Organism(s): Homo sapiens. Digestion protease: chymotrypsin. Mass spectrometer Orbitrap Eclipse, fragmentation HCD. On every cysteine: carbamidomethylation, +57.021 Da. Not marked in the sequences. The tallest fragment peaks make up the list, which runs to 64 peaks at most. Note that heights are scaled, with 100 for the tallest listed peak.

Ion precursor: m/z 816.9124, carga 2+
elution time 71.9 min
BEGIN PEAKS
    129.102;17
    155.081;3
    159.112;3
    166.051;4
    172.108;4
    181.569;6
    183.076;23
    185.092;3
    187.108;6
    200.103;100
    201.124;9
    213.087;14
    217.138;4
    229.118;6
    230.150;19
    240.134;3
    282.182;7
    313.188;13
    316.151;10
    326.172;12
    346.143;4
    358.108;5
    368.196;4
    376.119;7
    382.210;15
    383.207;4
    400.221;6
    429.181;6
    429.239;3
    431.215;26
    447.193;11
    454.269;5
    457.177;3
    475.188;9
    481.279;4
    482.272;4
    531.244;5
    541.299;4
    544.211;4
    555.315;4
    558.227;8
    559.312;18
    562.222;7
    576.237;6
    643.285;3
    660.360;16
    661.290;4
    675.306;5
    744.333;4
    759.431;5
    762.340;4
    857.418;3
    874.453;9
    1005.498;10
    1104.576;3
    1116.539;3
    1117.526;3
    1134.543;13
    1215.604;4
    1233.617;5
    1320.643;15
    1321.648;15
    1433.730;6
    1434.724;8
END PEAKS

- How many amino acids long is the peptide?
  The peptide is 15 residues long.

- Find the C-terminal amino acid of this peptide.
  Residue: serine (S).

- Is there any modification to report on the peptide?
  No reportable modification.

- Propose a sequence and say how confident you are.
  AQISVEMDVTKPDLS (99%)

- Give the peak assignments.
  y4 = 431.215; y5 = 559.312; y6 = 660.360; y7 = 759.431; y8 = 874.453; y9 = 1005.498; y10 = 1134.543; y11 = 1233.617; y12 = 1320.643; y13 = 1433.730; b2 = 200.103; b3 = 313.188; b4 = 400.221; y2-18 = 201.124; y3-18 = 316.151; y5-18 = 541.299; y10-18 = 1116.539; y10-17 = 1117.526; y11-18 = 1215.604; b2-17 = 183.076; b4-18 = 382.210; b5-18 = 481.279; a2 = 172.108; int(SV-28) = 159.112; int(PD-28) = 185.092; int(SV) = 187.108; int(PD) = 213.087; int(VE) = 229.118; int(TK) = 230.150; int(PDL) = 326.172; int(MDV) = 346.143; int(EMD-18) = 358.108; int(EMD) = 376.119; int(ISVE) = 429.239; int(SVEM) = 447.193; int(KPDL) = 454.269; int(VEMD) = 475.188; y12 13C = 1321.648; y13 13C = 1434.724

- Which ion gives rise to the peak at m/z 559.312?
  The annotation at m/z 559.312 is y5, which stands for the last 5 residues (KPDLS), charge 1+.

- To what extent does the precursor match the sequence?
  Compared with the calculated m/z (816.9111), the error amounts to +1.6 ppm.

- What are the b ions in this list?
  b2, b3 and b4.

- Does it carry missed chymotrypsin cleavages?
  Cleavage did not occur after L14; the total is 1.